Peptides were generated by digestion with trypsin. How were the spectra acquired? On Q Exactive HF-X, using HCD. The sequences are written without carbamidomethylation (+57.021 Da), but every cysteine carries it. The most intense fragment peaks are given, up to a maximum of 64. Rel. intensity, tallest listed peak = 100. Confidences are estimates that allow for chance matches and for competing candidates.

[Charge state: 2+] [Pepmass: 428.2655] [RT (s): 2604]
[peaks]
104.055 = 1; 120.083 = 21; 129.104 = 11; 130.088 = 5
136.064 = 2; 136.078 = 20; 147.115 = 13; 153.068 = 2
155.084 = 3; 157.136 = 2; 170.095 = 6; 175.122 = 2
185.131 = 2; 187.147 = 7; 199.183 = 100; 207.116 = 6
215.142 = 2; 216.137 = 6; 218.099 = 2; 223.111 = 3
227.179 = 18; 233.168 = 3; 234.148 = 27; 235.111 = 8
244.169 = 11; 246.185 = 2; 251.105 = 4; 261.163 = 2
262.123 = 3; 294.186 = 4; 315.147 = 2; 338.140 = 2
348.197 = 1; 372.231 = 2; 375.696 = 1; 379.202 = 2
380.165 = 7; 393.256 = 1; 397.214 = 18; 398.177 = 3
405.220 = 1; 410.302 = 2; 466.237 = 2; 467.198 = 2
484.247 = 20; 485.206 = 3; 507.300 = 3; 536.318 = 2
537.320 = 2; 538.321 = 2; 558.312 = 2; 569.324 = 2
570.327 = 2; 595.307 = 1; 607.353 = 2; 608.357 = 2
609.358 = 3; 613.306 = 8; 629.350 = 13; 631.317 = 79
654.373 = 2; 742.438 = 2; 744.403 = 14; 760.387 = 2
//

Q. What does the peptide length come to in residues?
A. Number of residues: 8.

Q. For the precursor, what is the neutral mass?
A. Applying (m/z − 1.00728) × 2 yields 854.516 Da.

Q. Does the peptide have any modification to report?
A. The answer is no.

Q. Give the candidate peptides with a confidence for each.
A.
* LIAWGAPK	99%

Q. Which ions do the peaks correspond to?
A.
m/z 147.115: y1
m/z 244.169: y2
m/z 372.231: y4
m/z 558.312: y5
m/z 629.350: y6
m/z 742.438: y7
m/z 227.179: b2
m/z 129.104: y1-H2O
m/z 130.088: y1-NH3
m/z 199.183: a2
m/z 315.147: internal-AWG